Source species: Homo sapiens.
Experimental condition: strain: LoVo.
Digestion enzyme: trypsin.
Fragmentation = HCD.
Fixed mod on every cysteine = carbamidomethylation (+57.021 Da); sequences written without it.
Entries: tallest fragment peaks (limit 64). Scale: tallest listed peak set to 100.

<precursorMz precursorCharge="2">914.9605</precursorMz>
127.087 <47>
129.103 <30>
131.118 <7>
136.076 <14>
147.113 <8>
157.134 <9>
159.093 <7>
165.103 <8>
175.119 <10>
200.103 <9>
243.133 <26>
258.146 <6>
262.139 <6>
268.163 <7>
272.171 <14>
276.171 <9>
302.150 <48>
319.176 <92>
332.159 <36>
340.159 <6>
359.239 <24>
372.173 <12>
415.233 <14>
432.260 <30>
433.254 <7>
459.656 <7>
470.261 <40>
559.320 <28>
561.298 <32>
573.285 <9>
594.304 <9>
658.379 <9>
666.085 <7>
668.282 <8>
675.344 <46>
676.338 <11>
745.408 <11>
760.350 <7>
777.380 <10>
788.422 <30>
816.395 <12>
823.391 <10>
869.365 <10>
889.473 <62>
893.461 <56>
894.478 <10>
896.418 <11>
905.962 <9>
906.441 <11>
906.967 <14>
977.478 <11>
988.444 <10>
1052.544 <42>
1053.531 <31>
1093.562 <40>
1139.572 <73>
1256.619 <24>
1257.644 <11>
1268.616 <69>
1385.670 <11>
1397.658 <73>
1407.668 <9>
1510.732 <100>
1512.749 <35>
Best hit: [+43.0058]-FKLEESYTLNSDLAR [high]
PTMs: carbamylation on the N-terminus | Formula: C80H125N21O28 | Matched intensity: 55% | Protein's organism: Homo sapiens | Precursor neutral mass: 1827.906 Da | Order taken from the database: F1-K2, S11-D12, L13-A14
Explained peaks:
ion	m/z
Y immonium	136.076
y1	175.119
internal-LE	243.133
b2-NH3	302.150
b2	319.176
y3	359.239
b3-NH3	415.233
b3	432.260
b4	561.298
y6	675.344
b6-NH3	760.350
b6	777.380
y7	788.422
y8	889.473
parent-H2O 2+	905.962
parent-NH3 2+	906.441
y9	1052.544
y10	1139.572
b10	1268.616
y12	1397.658
y13	1510.732